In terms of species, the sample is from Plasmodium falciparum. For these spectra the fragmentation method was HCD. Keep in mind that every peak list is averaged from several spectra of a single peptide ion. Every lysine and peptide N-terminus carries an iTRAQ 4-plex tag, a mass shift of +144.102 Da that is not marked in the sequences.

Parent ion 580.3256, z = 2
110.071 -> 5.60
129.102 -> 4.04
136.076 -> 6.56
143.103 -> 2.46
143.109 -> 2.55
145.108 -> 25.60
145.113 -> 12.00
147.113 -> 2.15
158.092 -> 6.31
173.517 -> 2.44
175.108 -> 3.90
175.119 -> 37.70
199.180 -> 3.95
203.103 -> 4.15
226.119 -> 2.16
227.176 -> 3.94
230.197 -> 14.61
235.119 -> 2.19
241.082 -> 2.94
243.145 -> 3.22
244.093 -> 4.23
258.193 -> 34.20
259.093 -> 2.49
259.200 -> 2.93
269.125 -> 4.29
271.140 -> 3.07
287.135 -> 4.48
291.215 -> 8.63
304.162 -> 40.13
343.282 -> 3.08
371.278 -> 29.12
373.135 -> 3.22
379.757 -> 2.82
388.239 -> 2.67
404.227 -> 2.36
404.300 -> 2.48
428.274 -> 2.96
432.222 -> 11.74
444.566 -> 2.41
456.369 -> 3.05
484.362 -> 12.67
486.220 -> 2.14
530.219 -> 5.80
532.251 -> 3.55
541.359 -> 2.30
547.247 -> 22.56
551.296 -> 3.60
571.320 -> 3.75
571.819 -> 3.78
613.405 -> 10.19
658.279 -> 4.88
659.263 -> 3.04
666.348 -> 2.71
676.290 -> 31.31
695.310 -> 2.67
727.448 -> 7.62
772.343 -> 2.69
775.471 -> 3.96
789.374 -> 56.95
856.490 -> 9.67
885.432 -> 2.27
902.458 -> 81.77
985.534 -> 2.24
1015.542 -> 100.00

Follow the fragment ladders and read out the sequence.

The precursor ion at m/z 580.3256 carries charge 2+, so its neutral mass is 1158.637 Da.

y series, C-terminal residue first, counted from water plus a proton (19.018):
y1 175.119: +156.101 = R
y2 304.162: +129.043 = E
y4 547.247: +243.085 = possibly D + Q, or E + N, or G + W (order not shown)
y5 676.290: +129.043 = E
y6 789.374: +113.084 = L/I
y7 902.458: +113.084 = L/I
Remaining mass between the last y ion and MH+: 257.19 = L/I with the terminal +144.10

The b ladder begins at 1.007 (a proton) and is read from the N-terminus:
b1 258.193: +257.186 = L/I with the terminal +144.10
b2 371.278: +113.085 = L/I
b3 484.362: +113.084 = L/I
b4 613.405: +129.043 = E
b5 727.448: +114.043 = N
b6 856.490: +129.042 = E
b7 985.534: +129.044 = E
Between the last b ion and the whole peptide (MH+ - H2O): 156.10 = R

Matched to LIIENEER, 1158.637 Da calc. Note that the steps do not separate L from I.

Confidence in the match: 0.99
Marked peaks: y1 = 175.119; y2 = 304.162; y4 = 547.247; y5 = 676.290; y6 = 789.374; y7 = 902.458; b1 = 258.193; b2 = 371.278; b3 = 484.362; b4 = 613.405; b5 = 727.448; b6 = 856.490; b7 = 985.534; y1-NH3 = 158.092; y2-NH3 = 287.135; y4-NH3 = 530.219; y5-H2O = 658.279; y5-NH3 = 659.263; y6-NH3 = 772.343; y7-NH3 = 885.432; a1 = 230.197; a2 = 343.282; a3 = 456.369; prec-H2O++ = 571.320; internal II-CO = 199.180; internal II = 227.176; internal EE-H2O = 241.082; internal EN = 244.093; internal EE = 259.093; internal ENE = 373.135; internal IENE = 486.220; whole tag = 145.108; b1 13C = 259.200; prec-H2O++ 13C = 571.819